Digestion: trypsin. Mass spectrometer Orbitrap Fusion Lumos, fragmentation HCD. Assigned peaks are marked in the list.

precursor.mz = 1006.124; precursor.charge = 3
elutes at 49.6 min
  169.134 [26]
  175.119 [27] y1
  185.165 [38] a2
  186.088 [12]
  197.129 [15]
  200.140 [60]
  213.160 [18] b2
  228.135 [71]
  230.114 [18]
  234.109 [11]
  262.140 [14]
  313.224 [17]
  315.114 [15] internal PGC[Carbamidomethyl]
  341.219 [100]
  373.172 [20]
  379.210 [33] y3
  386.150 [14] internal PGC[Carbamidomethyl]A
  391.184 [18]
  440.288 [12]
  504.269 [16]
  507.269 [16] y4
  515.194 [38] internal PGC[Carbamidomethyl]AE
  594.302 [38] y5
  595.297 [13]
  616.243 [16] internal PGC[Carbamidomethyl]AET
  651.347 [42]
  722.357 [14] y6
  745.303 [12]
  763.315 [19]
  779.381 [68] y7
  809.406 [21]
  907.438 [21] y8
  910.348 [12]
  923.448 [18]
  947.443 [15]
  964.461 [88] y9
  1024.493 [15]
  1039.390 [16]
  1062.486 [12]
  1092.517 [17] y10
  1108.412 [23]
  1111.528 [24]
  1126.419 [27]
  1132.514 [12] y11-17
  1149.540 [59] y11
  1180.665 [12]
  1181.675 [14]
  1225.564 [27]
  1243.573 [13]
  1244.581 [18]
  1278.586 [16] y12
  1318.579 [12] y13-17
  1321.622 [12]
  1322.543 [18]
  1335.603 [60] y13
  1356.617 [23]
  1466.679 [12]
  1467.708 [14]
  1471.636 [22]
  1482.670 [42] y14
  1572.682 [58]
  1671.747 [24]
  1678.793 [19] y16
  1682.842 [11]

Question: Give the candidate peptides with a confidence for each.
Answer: VIPGC[Carbamidomethyl]AETFM[Oxidation]ESPVFGEGQGQGQSQGFR (98%)

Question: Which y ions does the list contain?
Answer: y1, y3, y4, y5, y6, y7, y8, y9, y10, y11, y12, y13, y14 and y16.

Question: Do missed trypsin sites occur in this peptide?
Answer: No missed sites.

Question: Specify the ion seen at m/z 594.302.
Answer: It is y5 at m/z 594.302: the last 5 residues (SQGFR), charge 1+.